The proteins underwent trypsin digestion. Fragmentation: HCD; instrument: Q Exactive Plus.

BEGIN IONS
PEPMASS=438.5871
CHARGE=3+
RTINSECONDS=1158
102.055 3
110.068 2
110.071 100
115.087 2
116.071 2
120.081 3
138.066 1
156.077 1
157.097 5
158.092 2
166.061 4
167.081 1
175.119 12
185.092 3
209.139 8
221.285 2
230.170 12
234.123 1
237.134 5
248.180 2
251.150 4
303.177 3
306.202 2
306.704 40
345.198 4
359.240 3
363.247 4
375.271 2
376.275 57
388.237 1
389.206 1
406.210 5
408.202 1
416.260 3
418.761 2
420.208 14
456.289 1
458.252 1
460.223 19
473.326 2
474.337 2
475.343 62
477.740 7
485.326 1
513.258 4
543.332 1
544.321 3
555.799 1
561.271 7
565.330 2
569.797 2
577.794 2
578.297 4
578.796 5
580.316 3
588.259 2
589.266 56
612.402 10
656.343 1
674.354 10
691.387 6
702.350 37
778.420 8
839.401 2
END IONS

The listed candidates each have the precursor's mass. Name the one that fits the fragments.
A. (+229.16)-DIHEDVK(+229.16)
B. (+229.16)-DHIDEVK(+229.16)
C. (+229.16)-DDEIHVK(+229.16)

The answer is (+229.16)-DDEIHVK(+229.16), option C. Matched ions (b and y): 5 for A, 5 for B and 11 for C.

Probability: 0.99
Peaks accounted for:
y1: 376.275
y2: 475.343
y3: 612.402
y3++: 306.704
y4++: 363.247
b1: 345.198
b2: 460.223
b3: 589.266
b4: 702.350
b5: 839.401
b5++: 420.208
y5-H2O++: 418.761
a3: 561.271
a4: 674.354
HV-CO internal: 209.139
HV internal: 237.134
IH internal: 251.150
imm. E: 102.055
imm. H: 110.071
intact tag: 230.170